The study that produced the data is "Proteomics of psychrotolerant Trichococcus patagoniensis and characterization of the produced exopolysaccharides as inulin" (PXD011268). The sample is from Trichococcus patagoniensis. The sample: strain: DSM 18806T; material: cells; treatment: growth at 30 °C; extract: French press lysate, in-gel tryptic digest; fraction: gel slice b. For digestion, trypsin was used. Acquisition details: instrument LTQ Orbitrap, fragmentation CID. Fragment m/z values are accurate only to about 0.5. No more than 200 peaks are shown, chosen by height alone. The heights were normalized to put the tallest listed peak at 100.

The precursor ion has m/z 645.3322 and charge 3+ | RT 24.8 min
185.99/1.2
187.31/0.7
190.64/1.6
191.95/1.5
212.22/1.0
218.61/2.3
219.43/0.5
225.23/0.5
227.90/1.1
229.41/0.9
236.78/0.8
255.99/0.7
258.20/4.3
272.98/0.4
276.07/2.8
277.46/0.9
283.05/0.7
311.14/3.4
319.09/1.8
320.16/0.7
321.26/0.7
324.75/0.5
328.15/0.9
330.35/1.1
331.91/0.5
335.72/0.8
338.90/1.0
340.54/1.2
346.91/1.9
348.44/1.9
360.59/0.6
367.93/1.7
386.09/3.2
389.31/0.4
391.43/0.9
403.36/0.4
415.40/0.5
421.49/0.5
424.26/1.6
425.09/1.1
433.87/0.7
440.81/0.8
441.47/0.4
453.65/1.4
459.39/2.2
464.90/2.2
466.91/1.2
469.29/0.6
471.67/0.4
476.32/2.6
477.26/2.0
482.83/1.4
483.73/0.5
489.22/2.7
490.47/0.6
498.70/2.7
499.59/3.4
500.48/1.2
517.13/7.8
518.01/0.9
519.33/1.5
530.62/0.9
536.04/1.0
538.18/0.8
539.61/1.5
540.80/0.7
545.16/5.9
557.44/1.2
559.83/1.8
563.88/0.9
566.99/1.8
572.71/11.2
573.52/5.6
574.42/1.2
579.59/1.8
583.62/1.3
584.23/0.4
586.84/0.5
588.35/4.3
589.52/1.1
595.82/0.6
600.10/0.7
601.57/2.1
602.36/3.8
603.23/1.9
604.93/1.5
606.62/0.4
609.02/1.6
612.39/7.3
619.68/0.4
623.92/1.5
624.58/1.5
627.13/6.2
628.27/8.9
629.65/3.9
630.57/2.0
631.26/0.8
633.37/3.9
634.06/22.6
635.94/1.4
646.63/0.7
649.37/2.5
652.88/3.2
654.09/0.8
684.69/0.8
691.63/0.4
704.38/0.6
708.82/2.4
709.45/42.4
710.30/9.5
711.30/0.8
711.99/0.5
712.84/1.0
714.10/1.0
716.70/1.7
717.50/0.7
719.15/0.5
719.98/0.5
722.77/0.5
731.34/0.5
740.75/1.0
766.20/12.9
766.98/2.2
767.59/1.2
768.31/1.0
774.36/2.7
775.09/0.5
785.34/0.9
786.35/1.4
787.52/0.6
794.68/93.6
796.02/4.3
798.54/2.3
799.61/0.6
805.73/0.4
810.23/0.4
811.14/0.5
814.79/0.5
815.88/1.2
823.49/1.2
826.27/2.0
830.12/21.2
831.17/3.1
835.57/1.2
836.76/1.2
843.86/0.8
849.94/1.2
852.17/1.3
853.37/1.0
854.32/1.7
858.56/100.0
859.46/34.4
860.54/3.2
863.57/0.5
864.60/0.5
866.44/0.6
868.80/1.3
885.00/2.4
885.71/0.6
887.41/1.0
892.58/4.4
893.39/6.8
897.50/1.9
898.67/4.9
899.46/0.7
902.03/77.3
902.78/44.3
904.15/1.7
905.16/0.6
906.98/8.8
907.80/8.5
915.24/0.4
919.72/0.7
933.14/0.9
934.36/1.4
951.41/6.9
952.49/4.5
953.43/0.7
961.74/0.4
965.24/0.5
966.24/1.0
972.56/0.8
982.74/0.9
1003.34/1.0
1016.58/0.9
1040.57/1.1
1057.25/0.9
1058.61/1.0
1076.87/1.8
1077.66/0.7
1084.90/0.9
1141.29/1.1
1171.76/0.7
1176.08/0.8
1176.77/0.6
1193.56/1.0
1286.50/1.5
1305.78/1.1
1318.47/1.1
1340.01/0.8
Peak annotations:
| m/z | ion |
|---|---|
| 602.36 | y5 |
| 951.41 | y8 |
| 476.32 | y8^2 |
| 588.35 | y10^2 |
| 652.88 | y11^2 |
| 709.45 | y12^2 |
| 766.20 | y13^2 |
| 794.68 | y14^2 |
| 830.12 | y15^2 |
| 858.56 | y16^2 |
| 572.71 | y16^3 |
| 902.03 | y17^2 |
| 276.07 | b3 |
| 517.13 | b6 |
| 258.20 | b3-H2O |
| 386.09 | b5-H2O |
| 612.39 | b7-H2O |
| 518.01 | b6 iso1 |
| 603.23 | y5 iso1 |
| 952.49 | y8 iso1 |
Suggested sequence: MSGAGLIESHPHDIQITK
Certainty: 0.99
Mods: none
Monoisotopic mass: 1932.9727 Da
Error: +1.0 ppm
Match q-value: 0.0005
Precursor neutral mass: 1932.975 Da
Residues the ladder does not order: S9-H10, P11-D13, I14-K18